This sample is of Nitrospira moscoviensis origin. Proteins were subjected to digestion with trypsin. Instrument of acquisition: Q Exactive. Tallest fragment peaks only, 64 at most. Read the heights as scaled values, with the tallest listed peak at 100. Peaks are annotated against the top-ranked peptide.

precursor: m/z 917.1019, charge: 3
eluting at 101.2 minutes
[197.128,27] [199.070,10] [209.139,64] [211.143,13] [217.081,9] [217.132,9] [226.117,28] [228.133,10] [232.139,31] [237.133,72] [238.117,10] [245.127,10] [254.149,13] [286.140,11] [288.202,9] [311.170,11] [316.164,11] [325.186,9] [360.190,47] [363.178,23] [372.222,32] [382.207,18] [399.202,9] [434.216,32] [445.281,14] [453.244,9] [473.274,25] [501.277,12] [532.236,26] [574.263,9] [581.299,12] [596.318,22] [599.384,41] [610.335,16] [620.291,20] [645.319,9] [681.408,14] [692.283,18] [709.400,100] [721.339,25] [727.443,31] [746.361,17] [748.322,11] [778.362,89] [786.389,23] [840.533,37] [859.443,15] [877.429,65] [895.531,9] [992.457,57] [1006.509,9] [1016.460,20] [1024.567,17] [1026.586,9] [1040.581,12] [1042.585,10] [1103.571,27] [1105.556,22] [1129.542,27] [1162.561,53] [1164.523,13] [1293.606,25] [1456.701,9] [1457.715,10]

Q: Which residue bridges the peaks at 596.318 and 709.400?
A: That is a gap of 113.082, so it matches leucine or isoleucine (L/I) (residue mass 113.084).

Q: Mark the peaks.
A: 232.139: y2 | 363.178: y3 | 434.216: y4 | 620.291: y5 | 721.339: y6 | 778.362: y7 | 877.429: y8 | 992.457: y9 | 1162.561: y11 | 1293.606: y12 | 237.133: b2 | 217.132: b4^2+ | 596.318: b5 | 709.400: b6 | 1024.567: b9 | 1456.701: b13 | 209.139: a2 | 681.408: a6 | 197.128: internal VP | 199.070: internal TD-H2O | 211.143: internal IP | 217.081: internal TD | 286.140: internal GLD | 316.164: internal PAF | 360.190: internal PVY | 473.274: internal PVYI | 532.236: internal PAFTD | 1457.715: b13 isotope

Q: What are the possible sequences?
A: HVPVYIPAFTDSEMGLDVGTWAMGR
Assignment confidence: very strong
Not ruled out: none close

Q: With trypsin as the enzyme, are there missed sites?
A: No missed sites.

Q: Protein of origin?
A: Putative Deoxyhypusine synthase (NITMOv2_4302, A0A0K2GII3), residues 191 to 215.